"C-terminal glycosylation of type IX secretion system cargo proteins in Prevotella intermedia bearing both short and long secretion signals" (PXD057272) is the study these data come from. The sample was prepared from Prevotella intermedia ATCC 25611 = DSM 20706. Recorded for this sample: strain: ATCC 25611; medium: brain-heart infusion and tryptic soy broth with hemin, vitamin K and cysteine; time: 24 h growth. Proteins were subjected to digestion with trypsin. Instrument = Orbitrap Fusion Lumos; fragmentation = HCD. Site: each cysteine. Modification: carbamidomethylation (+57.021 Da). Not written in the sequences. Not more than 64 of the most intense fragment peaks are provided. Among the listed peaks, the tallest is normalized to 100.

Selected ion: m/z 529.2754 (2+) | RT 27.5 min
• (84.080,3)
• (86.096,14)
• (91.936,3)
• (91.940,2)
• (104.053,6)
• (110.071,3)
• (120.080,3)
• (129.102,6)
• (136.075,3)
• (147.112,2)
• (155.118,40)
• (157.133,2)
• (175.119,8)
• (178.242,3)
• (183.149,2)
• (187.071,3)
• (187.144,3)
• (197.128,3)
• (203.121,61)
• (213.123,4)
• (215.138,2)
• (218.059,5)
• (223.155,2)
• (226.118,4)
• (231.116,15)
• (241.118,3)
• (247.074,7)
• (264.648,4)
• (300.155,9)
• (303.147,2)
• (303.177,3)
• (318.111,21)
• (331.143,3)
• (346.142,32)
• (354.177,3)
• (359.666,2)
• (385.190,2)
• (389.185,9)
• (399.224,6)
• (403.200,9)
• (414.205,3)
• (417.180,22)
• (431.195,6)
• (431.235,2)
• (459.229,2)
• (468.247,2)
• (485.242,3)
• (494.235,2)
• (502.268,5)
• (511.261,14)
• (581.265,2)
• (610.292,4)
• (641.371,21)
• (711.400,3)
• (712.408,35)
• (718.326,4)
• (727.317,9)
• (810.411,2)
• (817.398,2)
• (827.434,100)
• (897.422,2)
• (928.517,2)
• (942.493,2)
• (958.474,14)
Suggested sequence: VMDAIPQQR
Reliability: 0.99
Modifications: none; Molecular formula: C44H76N14O14S; Matched intensity: 72%; Precursor neutral mass: 1056.536 Da
Peaks accounted for: 175.119 y1+ | 303.177 y2+ | 431.235 y3+ | 264.648 y4++ | 641.371 y5+ | 712.408 y6+ | 827.434 y7+ | 958.474 y8+ | 231.116 b2+ | 346.142 b3+ | 417.180 b4+ | 414.205 y3-NH3+ | 511.261 y4-NH3+ | 810.411 y7-NH3+ | 203.121 a2+ | 389.185 a4+ | 187.071 internal-DA | 226.118 internal-PQ | 247.074 internal-MD | 300.155 internal-DAI | 318.111 internal-MDA | 354.177 internal-PQQ | 431.195 internal-MDAI | 86.096 imm L/I | 104.053 imm M